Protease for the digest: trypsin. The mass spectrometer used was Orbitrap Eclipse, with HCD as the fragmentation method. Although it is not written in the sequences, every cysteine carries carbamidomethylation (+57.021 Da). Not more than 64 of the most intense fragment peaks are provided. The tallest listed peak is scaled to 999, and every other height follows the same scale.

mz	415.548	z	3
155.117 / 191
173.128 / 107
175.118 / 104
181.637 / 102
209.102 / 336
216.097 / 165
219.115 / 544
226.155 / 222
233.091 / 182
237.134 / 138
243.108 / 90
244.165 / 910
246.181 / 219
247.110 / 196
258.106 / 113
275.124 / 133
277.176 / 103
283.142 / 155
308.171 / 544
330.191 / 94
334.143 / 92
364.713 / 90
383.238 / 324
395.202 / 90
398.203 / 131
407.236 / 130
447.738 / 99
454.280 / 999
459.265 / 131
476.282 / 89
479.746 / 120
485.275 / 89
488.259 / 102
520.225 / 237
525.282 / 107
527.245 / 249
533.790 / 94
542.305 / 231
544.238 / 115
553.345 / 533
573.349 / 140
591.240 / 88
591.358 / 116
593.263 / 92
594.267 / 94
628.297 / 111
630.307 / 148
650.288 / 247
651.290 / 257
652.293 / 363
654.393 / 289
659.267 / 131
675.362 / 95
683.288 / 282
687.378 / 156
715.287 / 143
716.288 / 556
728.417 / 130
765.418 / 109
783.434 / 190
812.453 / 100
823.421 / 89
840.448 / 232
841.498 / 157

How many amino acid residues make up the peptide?
Length: 11 residues.

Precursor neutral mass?
With 1.00728 as the proton mass, (m/z − 1.00728) × 3 = 1243.622 Da.

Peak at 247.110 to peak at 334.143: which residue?
The residue mass of serine (S) is 87.032, which matches the gap of 87.033.

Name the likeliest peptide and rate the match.
M[+15.9949]VSQETVAHVK
Probability: 99%

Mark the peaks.
246.181 [y2], 383.238 [y3], 454.280 [y4], 553.345 [y5], 277.176 [y5^2], 654.393 [y6], 783.434 [y7], 247.110 [b2], 334.143 [b3], 591.240 [b5], 765.418 [y7-H2O], 447.738 [y8-NH3^2], 398.203 [b4-CH4SO], 527.245 [b5-CH4SO], 628.297 [b6-CH4SO], 219.115 [a2], 308.171 [int VAH], 407.236 [int VAHV]

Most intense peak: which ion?
The signal at m/z 454.280 corresponds to y4, namely the last 4 residues (AHVK), charge 1+.

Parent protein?
Glutaredoxin-2 (GRX2, P17695), residues 35 to 45.